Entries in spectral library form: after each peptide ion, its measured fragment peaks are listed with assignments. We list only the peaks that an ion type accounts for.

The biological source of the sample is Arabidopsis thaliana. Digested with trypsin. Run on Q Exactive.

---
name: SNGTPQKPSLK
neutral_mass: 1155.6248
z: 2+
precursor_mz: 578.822
masses: [129.1030, 130.0870, 147.1130, 185.0570, 202.0830, 259.1050, 260.1990, 342.1410, 343.1270, 354.2150, 360.1520, 399.2490, 426.2740, 444.2850, 469.2790, 569.8210, 572.3790, 651.3860, 797.4920, 955.5660]
heights: [0.342, 0.185, 0.399, 0.087, 0.331, 0.240, 0.065, 0.135, 0.070, 0.228, 0.083, 0.255, 0.077, 0.567, 0.073, 0.061, 0.136, 0.103, 1.000, 0.158]
ann: ["y1-H2O", "y1-NH3", "y1", "b2-NH3", "b2", "b3", "y2", "b4-H2O", "b4-NH3", "int PQK", "b4", "y7++", "y4-H2O", "y4", "y9-H2O++", "p-H2O++", "y5", "int PQKPSL", "y7", "y9"]
Conf.: 99%

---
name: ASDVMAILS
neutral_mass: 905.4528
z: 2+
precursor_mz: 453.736
masses: [131.0820, 159.0770, 185.1300, 187.1090, 199.1820, 201.1250, 203.0670, 203.0870, 203.1230, 215.1040, 219.1360, 227.1760, 231.1170, 256.0950, 274.1040, 302.1560, 314.2080, 316.1710, 345.1800, 346.1450, 355.1640, 373.1730, 417.1830, 486.2020, 504.2130, 557.2390, 575.2540]
heights: [0.168, 0.135, 0.322, 0.308, 0.119, 0.305, 0.096, 0.306, 0.125, 0.099, 1.000, 0.107, 0.303, 0.505, 0.600, 0.137, 0.095, 0.343, 0.324, 0.520, 0.115, 0.652, 0.450, 0.355, 0.695, 0.416, 0.808]
ann: ["a2", "b2", "int AI", "int DV-CO", "int IL-CO", "y2-H2O", "int SD", "int MA", "int VM-CO", "int DV", "y2", "int IL", "int VM", "b3-H2O", "b3", "int VMA", "y3-H2O", "int MAI", "a4", "int DVM", "b4-H2O", "b4", "int DVMA", "b5-H2O", "b5", "b6-H2O", "b6"]
Conf.: 99%

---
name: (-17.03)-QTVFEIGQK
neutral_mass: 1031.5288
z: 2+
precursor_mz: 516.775
masses: [120.0820, 129.1030, 130.0870, 147.1140, 171.1140, 183.1130, 186.0890, 201.1250, 213.0880, 249.1240, 258.1470, 275.1720, 277.1200, 294.1460, 299.1740, 312.1560, 315.1660, 332.1940, 445.2800, 459.2270, 556.3140, 574.3230, 721.3940]
heights: [1.000, 0.179, 0.103, 0.153, 0.037, 0.037, 0.061, 0.043, 0.031, 0.066, 0.057, 0.032, 0.129, 0.048, 0.045, 0.035, 0.034, 0.181, 0.220, 0.032, 0.048, 0.148, 0.174]
ann: ["F immonium", "y1-H2O", "y1-NH3", "y1", "int IG", "int TV-H2O", "int GQ", "int TV", "b2", "int FE-CO", "y2-NH3", "y2", "int FE", "b3-H2O", "int IGQ", "b3", "y3-NH3", "y3", "y4", "b4", "y5-H2O", "y5", "y6"]
Conf.: 99%

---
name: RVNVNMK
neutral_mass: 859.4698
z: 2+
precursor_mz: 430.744
masses: [129.1030, 130.0870, 147.1130, 214.1190, 256.1750, 260.1430, 278.1540, 328.1630, 353.1930, 370.2210, 392.1980, 422.2310, 441.2940, 452.2620, 469.2890, 555.3370, 566.3040, 583.3330, 686.3800, 697.3510, 714.3770]
heights: [0.547, 0.412, 0.473, 0.062, 0.020, 0.017, 0.201, 0.022, 0.020, 0.275, 0.027, 0.123, 0.265, 0.020, 0.404, 0.163, 0.139, 1.000, 0.513, 0.020, 0.199]
ann: ["y1-H2O", "y1-NH3", "y1", "int VN", "b2", "y2-H2O", "y2", "int NVN", "b3-NH3", "b3", "y3", "p-NH3++", "a4", "b4-NH3", "b4", "a5", "b5-NH3", "b5", "a6", "b6-NH3", "b6"]
Conf.: 99%

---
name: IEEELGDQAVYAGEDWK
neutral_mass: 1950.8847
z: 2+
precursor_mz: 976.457
masses: [129.1030, 130.0870, 136.0760, 147.1140, 159.0920, 215.1400, 231.0980, 241.0840, 243.1350, 259.0940, 286.1410, 333.1940, 354.1670, 370.1260, 372.1820, 388.1360, 414.1990, 448.2190, 473.2270, 483.2100, 501.2210, 577.2640, 586.3090, 614.3020, 616.2750, 634.2860, 705.3260, 868.3890, 967.4520, 985.4390, 1038.4950, 1149.5150, 1166.5460, 1281.5760, 1321.5880, 1322.5820, 1338.6060, 1451.6851, 1709.7450]
heights: [0.237, 0.143, 0.153, 0.146, 0.123, 0.357, 0.049, 0.220, 0.729, 0.408, 0.049, 0.488, 0.119, 0.137, 0.367, 0.281, 0.063, 0.123, 0.098, 0.156, 0.434, 0.052, 0.038, 0.046, 0.042, 0.578, 0.598, 1.000, 0.427, 0.039, 0.323, 0.155, 0.169, 0.159, 0.041, 0.042, 0.654, 0.248, 0.051]
ann: ["y1-H2O", "y1-NH3", "Y immonium", "y1", "W immonium", "a2", "int EE-CO", "int EE-H2O", "b2", "int EE", "int LGD", "y2", "b3-H2O", "int EEE-H2O", "b3", "int EEE", "int LGDQ", "y3", "a4", "b4-H2O", "b4", "y4", "a5", "b5", "y5-H2O", "y5", "y6", "y7", "y8", "b9", "y9", "y10-NH3", "y10", "y11", "y12-NH3", "y12-NH3 13C", "y12", "y13", "y15"]
Conf.: 99%